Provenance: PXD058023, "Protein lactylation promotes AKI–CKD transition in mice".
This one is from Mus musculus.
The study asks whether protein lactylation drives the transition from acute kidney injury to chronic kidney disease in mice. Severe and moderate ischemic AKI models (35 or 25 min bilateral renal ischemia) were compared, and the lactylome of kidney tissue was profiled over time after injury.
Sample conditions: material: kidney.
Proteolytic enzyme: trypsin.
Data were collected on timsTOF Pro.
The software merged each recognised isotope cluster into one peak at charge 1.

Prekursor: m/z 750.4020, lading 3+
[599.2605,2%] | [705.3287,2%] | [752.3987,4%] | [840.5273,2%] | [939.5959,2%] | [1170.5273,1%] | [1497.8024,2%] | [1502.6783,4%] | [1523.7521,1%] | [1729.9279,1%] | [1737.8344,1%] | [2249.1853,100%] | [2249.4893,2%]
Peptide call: GYSLVSGGTDTHLVLVDLRPK and a sodium ion in place of a proton (+21.982 Da), position not fixed by the fragments
Certainty: 40%
Not ruled out: -
Measured neutral mass: 2248.184 Da
Assigned peaks: 840.5273 y7; 939.5959 y8; 1729.9279 y16; 599.2605 b12²⁺; 705.3287 b14²⁺; 2249.1853 precursor